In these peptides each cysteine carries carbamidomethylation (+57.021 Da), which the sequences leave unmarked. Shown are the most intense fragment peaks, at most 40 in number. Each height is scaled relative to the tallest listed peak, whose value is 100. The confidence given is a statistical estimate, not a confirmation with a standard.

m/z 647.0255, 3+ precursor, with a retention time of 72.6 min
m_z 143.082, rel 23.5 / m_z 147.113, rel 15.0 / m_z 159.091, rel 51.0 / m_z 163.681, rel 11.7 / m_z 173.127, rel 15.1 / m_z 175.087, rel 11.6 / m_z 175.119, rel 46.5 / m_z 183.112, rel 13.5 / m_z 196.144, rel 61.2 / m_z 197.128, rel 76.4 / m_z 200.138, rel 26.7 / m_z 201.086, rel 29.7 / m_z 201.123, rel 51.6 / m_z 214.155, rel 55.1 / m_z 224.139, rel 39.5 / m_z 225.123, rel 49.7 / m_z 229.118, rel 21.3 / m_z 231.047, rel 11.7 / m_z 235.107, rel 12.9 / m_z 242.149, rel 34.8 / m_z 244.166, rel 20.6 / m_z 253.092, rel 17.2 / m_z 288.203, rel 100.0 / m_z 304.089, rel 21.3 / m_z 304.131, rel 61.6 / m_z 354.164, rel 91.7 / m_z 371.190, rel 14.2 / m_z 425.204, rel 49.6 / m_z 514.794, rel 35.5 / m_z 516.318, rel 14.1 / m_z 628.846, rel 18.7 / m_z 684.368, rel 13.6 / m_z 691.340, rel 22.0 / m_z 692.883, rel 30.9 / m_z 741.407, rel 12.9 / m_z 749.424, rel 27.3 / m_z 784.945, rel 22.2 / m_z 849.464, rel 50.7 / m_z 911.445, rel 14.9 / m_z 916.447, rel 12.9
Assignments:
288.203: y2+
354.164: b3-NH3+
214.155: a2+
201.123: int LD-CO
849.464: y15++
225.123: b2-NH3+
425.204: b4-NH3+
175.119: y1+
224.139: b2-H2O+
514.794: y9++
242.149: b2+
692.883: y12++
201.086: int EA
749.424: y13++
784.945: y14++
229.118: int LD
628.846: y11++
371.190: b3+
516.318: y4+
684.368: y12-NH3++
741.407: y6-NH3+
Putative IDs:
#1 QLEALQLDGGRLEVELR, confident, 99%
Theoretical neutral mass: 1938.0534 Da
Source protein: Keratin, type II cytoskeletal 7 (KRT7, Q29S21)
Position in protein: 152-168
Precursor neutral mass: 1938.055 Da
Order not shown by the fragments: Q1-L2, L7-D8, G9-E13, V14-E15

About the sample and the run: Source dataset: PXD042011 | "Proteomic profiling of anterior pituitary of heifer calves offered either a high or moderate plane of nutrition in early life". Biological source: Bos taurus. The digestion used trypsin. For these measurements the instrument was Q Exactive HF and fragmentation was done by HCD.